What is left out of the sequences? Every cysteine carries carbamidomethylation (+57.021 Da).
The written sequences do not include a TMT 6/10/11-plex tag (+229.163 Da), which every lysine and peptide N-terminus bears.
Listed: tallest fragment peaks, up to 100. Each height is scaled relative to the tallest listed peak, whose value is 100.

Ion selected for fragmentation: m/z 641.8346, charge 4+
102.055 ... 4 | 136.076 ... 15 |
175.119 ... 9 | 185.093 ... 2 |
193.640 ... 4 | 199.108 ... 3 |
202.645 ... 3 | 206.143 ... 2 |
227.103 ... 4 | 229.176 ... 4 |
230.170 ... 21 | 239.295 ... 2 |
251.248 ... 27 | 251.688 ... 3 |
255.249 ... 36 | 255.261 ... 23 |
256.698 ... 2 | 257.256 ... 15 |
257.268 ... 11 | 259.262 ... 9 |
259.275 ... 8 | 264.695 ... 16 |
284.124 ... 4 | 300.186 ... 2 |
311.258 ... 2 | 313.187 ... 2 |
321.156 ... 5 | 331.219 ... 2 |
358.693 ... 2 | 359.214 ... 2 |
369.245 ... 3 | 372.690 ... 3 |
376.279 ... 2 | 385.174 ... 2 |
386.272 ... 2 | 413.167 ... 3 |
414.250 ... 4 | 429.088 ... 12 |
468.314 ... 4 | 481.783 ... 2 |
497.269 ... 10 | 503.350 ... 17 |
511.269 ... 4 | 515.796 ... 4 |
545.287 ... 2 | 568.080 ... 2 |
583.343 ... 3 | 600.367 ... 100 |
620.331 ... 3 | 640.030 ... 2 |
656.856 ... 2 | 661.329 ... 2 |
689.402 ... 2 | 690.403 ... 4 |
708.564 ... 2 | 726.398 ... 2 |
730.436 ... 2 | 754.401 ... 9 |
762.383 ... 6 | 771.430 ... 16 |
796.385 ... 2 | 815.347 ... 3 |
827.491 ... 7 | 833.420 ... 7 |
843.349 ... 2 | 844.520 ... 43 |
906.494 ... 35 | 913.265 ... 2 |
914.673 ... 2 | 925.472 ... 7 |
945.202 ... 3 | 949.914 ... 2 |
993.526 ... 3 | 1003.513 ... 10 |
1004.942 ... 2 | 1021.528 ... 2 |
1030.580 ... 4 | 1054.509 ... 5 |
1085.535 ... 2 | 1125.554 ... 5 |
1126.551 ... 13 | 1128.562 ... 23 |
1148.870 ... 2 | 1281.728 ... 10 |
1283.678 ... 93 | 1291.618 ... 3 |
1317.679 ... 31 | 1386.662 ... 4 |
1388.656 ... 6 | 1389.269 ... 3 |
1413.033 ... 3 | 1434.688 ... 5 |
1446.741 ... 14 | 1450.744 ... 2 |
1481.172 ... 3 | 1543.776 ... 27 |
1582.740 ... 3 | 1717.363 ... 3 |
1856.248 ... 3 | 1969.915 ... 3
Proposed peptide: RVN[Deamidated]GNYSPEGETGEPGTGKR
Probability correct: 98%
Theoretical neutral mass: 2563.3032 Da; Intensity explained: 37%; Bond coverage: 9 of 19; Source protein: Phenylalanine-4-hydroxylase (A0A3Q2D4E9); Position in protein: 25-44; Taxon: Cyprinodon variegatus; Neutral mass: 2563.309 Da
What each peak is:
175.119  y1+
844.520  y6+
1030.580  y8+
515.796  y8++
1446.741  y12+
1543.776  y13+
386.272  b1+
193.640  b1++
600.367  b3+
771.430  b5+
1021.528  b7+
511.269  b7++
796.385  b13++
730.436  y5-NH3+
827.491  y6-NH3+
414.250  y6-NH3++
468.314  b2-NH3+
583.343  b3-NH3+
754.401  b5-NH3+
1003.513  b7-H2O+
993.526  a7+
284.124  int(PEG)
385.174  int(TGEP)
413.167  int(PEGE)
102.055  E immonium
136.076  Y immonium
230.170  tag ion

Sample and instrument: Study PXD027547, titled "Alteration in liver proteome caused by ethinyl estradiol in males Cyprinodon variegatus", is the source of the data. The sample originates from Cyprinodon variegatus. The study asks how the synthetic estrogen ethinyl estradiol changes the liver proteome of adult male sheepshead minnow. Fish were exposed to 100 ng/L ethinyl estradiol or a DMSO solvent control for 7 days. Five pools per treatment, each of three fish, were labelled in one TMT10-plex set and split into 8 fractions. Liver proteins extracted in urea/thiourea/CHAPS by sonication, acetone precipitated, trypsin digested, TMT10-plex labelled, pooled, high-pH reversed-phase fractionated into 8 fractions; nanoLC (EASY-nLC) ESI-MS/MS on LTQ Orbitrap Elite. Conditions of this sample: run type: fraction series; material: liver; sex: male; TMT mix: 5 ethinyl estradiol 100 ng/L pools and 5 solvent control (DMSO) pools; time: 7 days exposure. Enzyme: trypsin. Measured on LTQ Orbitrap Elite.